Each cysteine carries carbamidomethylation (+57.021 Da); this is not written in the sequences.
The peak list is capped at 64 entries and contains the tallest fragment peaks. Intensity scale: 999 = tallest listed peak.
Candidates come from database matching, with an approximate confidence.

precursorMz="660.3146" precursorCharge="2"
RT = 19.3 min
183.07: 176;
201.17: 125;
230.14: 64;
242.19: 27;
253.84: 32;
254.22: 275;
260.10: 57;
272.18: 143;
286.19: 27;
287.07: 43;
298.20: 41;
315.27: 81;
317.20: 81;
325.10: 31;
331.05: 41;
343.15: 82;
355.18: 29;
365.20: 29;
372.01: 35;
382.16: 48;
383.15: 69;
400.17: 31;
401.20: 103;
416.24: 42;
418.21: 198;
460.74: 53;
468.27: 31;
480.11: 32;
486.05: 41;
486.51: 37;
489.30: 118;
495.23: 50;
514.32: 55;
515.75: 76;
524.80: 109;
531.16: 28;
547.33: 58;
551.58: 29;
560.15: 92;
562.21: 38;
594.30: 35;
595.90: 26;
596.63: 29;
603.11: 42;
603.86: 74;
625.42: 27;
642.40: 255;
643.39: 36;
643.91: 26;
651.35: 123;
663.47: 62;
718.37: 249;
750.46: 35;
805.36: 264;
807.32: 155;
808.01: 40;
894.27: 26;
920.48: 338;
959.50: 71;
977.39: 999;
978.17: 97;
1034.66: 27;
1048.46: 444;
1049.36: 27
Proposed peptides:
* ISAAGN[+0.9840]SGNESGVR (98%)
Modifications: deamidation on N6
Chemical formula: C51H86N18O23
Calculated mass: 1318.6113 Da
Mass error: +2.5 ppm
Share of listed intensity explained: 68%
Bonds covered: 9 of 13
Species: Mus musculus
Residues whose order the peaks leave open: G8-N9, S11-R14
Annotation: 183.07 is b2-18; 201.17 is b2; 254.22 is b3-18; 272.18 is b3; 315.27 is a4; 325.10 is b4-18; 343.15 is b4; 382.16 is b5-18; 401.20 is y4-17; 418.21 is y4; 460.74 is y9^2; 489.30 is y10^2; 524.80 is y11^2; 547.33 is y5; 560.15 is y12^2; 603.86 is y13^2; 651.35 is precursor-18^2; 718.37 is y7; 805.36 is y8; 920.48 is y9; 959.50 is y10-18; 977.39 is y10; 1048.46 is y11; 1049.36 is y11 isotope

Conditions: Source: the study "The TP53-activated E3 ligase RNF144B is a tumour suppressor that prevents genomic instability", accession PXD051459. Sample source (organism): Mus musculus. Sample details: material: oncogene-expressing (E1A, HRas G12V) mouse embryonic fibroblasts; genotype: Rnf144b knockdown (shRNA); medium: DMEM with 10% FBS. Enzyme used for proteolysis: trypsin. Measured on Orbitrap Eclipse (HCD). Expect fragment mass errors of up to 0.5 m/z.